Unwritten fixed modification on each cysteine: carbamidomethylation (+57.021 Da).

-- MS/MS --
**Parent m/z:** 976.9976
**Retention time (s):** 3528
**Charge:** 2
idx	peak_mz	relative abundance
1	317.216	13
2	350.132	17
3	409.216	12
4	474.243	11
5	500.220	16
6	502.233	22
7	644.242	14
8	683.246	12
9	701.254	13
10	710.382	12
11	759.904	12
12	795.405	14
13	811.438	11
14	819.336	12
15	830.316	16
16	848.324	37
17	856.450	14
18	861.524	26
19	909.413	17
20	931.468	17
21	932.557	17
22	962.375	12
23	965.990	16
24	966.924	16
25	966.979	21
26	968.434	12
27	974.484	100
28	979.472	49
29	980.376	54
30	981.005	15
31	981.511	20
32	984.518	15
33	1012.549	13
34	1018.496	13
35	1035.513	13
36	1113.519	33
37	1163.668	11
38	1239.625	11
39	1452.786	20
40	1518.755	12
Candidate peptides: {"ALLNSDLIGFHTFDYAR": "60%"}
Fragment annotation:
- y3, 409.22
- y7, 909.41
- y9, 1113.52
- b7-NH3, 710.38

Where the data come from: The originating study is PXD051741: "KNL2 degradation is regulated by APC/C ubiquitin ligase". Species of origin: Arabidopsis thaliana. Recorded for this sample: extract: IgG bead affinity purification, in-gel tryptic digest. Proteins were digested with trypsin. Acquisition instrument: maXis.